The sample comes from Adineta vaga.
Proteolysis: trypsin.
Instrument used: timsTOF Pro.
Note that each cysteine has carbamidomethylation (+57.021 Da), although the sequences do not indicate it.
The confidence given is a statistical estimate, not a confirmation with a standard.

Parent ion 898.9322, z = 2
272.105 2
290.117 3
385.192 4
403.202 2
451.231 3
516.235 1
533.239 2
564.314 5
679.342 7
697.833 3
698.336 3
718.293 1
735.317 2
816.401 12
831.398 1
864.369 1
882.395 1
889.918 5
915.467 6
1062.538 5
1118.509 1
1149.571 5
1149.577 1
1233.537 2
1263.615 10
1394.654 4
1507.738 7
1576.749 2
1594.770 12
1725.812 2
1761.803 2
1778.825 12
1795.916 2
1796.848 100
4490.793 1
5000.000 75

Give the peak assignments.
y_3 = 451.231, y_4 = 564.314, y_5 = 679.342, y_6 = 816.401, y_7 = 915.467, y_8 = 1062.538, y_9 = 1149.571, y_10 = 1263.615, y_11 = 1394.654, y_11^2+ = 697.833, y_12 = 1507.738, y_13 = 1594.770, y_14 = 1725.812, b_3 = 290.117, b_4 = 403.202, b_7 = 735.317, b_10 = 1118.509, b_11 = 1233.537, y_13-18 = 1576.749, b_3-18 = 272.105, b_4-18 = 385.192, b_5-18 = 516.235, b_7-17 = 718.293, b_8-18 = 864.369, p-18^2+ = 889.918, p = 1796.848, y_11^2+ isotope = 698.336

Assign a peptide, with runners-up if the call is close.
AMSIMNSFVHDIFER
Confidence: 0.99

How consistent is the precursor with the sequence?
The m/z calculates to 898.9266, so the error is +6.3 ppm.

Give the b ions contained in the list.
b3, b4, b7, b10 and b11.

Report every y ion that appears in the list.
y3, y4, y5, y6, y7, y8, y9, y10, y11, y12, y13 and y14.

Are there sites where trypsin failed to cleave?
Zero missed sites.